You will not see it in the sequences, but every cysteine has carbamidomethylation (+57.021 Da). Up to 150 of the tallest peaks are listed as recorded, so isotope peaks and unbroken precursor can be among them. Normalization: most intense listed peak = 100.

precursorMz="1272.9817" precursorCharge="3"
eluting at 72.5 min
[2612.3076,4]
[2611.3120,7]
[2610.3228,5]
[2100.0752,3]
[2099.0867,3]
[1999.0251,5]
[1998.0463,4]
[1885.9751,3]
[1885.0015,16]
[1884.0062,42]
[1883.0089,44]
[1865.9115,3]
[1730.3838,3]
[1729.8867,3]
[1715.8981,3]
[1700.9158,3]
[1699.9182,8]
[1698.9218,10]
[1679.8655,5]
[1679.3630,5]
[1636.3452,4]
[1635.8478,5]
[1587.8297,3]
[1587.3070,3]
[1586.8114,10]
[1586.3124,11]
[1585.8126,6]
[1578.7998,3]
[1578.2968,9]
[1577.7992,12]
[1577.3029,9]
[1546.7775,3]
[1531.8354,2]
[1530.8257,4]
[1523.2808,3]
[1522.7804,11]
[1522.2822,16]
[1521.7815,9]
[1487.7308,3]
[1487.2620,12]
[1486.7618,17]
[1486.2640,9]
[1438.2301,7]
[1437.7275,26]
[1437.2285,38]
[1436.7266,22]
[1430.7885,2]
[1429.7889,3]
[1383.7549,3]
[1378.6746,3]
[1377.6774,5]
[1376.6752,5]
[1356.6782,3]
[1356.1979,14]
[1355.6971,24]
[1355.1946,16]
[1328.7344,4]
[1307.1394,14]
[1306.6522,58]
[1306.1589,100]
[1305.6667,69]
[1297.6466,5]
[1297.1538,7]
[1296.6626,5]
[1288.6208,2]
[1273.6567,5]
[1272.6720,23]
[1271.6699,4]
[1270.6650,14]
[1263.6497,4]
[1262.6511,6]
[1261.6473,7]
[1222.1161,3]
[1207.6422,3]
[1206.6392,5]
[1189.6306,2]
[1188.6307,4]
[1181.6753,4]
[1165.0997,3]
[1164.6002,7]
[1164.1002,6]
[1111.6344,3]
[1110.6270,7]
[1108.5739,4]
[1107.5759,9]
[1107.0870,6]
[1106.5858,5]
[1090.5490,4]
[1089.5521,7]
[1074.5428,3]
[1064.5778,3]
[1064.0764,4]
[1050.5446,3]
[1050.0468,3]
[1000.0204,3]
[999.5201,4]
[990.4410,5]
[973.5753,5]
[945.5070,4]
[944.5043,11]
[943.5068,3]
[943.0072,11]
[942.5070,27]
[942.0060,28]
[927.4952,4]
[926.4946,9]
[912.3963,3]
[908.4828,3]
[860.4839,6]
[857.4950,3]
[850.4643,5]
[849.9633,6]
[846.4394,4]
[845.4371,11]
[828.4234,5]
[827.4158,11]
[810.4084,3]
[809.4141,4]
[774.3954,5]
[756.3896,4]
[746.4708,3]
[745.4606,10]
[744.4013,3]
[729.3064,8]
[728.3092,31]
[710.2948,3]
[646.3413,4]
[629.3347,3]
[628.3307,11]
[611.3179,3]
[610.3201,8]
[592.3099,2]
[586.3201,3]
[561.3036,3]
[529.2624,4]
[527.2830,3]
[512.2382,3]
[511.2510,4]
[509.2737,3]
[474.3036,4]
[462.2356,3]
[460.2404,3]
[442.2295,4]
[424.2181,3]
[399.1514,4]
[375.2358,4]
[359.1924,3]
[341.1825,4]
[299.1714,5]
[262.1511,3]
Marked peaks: y_2 +SR (262.1511) | y_3 +L (375.2358) | y_4 +V (474.3036) | y_7 +ATV (745.4606) | y_8 +D (860.4839) | y_9 +L (973.5753) | y_10 +H (1110.6270) | y_11 +A (1181.6753) | y_12 +F (1328.7344) | y_13 +T (1429.7889) | y_14 +T (1530.8257) | y_16 +PA (1698.9218) | y_16^2 (849.9633) | y_18 +PS (1883.0089) | y_18^2 (942.0060) | y_19 +D (1998.0463) | y_19^2 (999.5201) | y_20 +T (2099.0867) | y_20^2 (1050.0468) | y_21^2 +L (1106.5858) | y_22^2 +D (1164.1002) | y_25 +PAD (2610.3228) | y_25^2 (1305.6667) | y_26^2 +V (1355.1946) | y_27^2 +Y (1436.7266) | y_28^2 +V (1486.2640) | y_29^2 +A (1521.7815) | y_30^2 +Q (1585.8126) | b_4 (359.1924) | b_5 +T (460.2404) | b_7 +SV (646.3413) | b_8 +Q (774.3954) | b_9 +A (845.4371) | b_10 +V (944.5043) | b_11 +Y (1107.5759) | b_12 +V (1206.6392) | y_25-H2O^2 (1296.6626) | y_30-NH3^2 (1577.3029) | b_4-H2O (341.1825) | b_5-H2O (442.2295) | b_6-H2O (529.2624) | b_7-H2O (628.3307) | b_8-H2O (756.3896) | b_9-H2O (827.4158) | b_10-H2O (926.4946) | b_11-H2O (1089.5521) | b_12-H2O (1188.6307) | VQA internal (299.1714) | PADD internal (399.1514) | QAVY internal (462.2356) | PADDL internal (512.2382) | b_7-H2O isotope (629.3347) | y_7 isotope (746.4708) | b_9-H2O isotope (828.4234) | b_9 isotope (846.4394) | y_16^2 isotope (850.4643) | b_10-H2O isotope (927.4952) | y_18^2 isotope (942.5070) | y_18^2 2nd isotope (943.0072) | y_18^2 3rd isotope (943.5068) | b_10 isotope (945.5070) | y_19^2 isotope (1000.0204) | y_20^2 isotope (1050.5446) | b_11-H2O isotope (1090.5490) | y_21^2 isotope (1107.0870) | b_11 isotope (1108.5739) | y_10 isotope (1111.6344) | y_22^2 isotope (1164.6002) | y_22^2 2nd isotope (1165.0997) | b_12-H2O isotope (1189.6306) | b_12 isotope (1207.6422) | y_25-H2O^2 isotope (1297.1538) | y_25-H2O^2 2nd isotope (1297.6466) | y_25^2 isotope (1306.1589) | y_25^2 2nd isotope (1306.6522) | y_25^2 3rd isotope (1307.1394) | y_26^2 isotope (1355.6971) | y_26^2 2nd isotope (1356.1979) | y_26^2 3rd isotope (1356.6782) | y_13 isotope (1430.7885) | y_27^2 isotope (1437.2285) | y_27^2 2nd isotope (1437.7275) | y_27^2 3rd isotope (1438.2301) | y_28^2 isotope (1486.7618) | y_28^2 2nd isotope (1487.2620) | y_29^2 isotope (1522.2822) | y_29^2 2nd isotope (1522.7804) | y_29^2 3rd isotope (1523.2808) | y_14 isotope (1531.8354) | y_30-NH3^2 isotope (1577.7992) | y_30-NH3^2 2nd isotope (1578.2968) | y_30-NH3^2 3rd isotope (1578.7998) | y_30^2 isotope (1586.3124) | y_30^2 2nd isotope (1586.8114) | y_30^2 3rd isotope (1587.3070) | y_16 isotope (1699.9182) | y_16 2nd isotope (1700.9158) | y_18 isotope (1884.0062) | y_18 2nd isotope (1885.0015) | y_18 3rd isotope (1885.9751) | y_19 isotope (1999.0251) | y_20 isotope (2100.0752) | y_25 isotope (2611.3120) | y_25 2nd isotope (2612.3076)
Likeliest peptide: TGSITSVQAVYVPADDLTDPSPATTFAHLDATVVLSR with an M+1 precursor
ID confidence: probable, 90%
Competing matches: none
Mods: none | Calculated monoisotopic mass: 3814.9265 Da | Intensity explained: 82% | Protein: ATP synthase subunit beta (atpD, Q7NA94) | Protein positions: 288-324 | Measured neutral mass: 3815.923 Da (M+1 peak)

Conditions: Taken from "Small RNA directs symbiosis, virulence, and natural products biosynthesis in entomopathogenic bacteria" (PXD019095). The biological source of the sample is Photorhabdus laumondii. The protease used was trypsin. The mass spectrometer used for acquisition was Q Exactive.